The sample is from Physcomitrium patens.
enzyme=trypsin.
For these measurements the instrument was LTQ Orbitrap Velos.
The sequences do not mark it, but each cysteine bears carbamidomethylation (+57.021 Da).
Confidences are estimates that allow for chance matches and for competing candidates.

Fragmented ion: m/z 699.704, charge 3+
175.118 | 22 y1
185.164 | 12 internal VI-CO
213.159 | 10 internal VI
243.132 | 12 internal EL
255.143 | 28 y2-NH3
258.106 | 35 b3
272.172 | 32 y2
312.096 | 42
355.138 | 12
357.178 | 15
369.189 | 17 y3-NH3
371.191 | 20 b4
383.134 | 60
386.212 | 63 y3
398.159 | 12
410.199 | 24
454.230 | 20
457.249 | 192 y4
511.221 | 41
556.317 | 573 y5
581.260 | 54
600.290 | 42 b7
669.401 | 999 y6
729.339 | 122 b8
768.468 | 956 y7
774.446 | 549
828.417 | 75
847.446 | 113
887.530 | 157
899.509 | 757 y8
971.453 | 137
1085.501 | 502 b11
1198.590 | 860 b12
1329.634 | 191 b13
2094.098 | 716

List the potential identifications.
#1 AGELSAAELENLMVIVANPR (confident, 99%)

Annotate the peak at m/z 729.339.
The m/z 729.339 peak is b8, meaning the first 8 residues (AGELSAAE), charge 1+.

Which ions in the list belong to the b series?
b3, b4, b7, b8, b11, b12 and b13.